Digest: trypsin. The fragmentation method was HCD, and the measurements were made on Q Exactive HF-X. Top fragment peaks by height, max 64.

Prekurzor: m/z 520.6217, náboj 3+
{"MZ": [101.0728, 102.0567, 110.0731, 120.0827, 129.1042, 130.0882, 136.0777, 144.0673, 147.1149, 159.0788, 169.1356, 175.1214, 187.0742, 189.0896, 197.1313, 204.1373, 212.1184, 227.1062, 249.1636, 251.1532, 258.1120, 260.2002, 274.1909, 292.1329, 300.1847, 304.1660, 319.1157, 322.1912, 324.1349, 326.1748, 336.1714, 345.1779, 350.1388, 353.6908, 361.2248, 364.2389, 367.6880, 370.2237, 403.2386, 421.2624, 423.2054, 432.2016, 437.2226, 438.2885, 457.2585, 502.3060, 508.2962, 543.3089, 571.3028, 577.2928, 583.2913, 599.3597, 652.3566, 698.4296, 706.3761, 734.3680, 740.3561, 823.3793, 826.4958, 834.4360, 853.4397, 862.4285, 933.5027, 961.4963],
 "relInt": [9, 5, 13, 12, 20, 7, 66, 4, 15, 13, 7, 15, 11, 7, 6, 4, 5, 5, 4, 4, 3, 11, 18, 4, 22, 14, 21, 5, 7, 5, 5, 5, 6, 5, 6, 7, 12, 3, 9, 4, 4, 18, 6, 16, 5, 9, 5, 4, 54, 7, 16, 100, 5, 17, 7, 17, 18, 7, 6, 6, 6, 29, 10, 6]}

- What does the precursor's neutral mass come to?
  Result 1558.843 Da; calc: (m/z − 1.00728) × 3.

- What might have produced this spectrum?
  RVGGSNYQVPVEVR
Estimated confidence: 99%
Alternative assignments: -

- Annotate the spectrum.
  101.0728 is Imm-Q, 102.0567 is Imm-E, 120.0827 is b2-17^2, 136.0777 is Imm-Y, 169.1356 is internal-VP-28, 175.1214 is y1, 197.1313 is internal-VP, 274.1909 is y2, 292.1329 is internal-YQ, 300.1847 is y5^2, 326.1748 is internal-PVE, 367.6880 is b7^2, 370.2237 is b4, 403.2386 is y3, 423.2054 is b8-17^2, 457.2585 is b5, 502.3060 is y4, 543.3089 is a6, 571.3028 is b6, 599.3597 is y5, 698.4296 is y6, 706.3761 is a7, 734.3680 is b7, 826.4958 is y7, 834.4360 is a8, 862.4285 is b8, 933.5027 is a9, 961.4963 is b9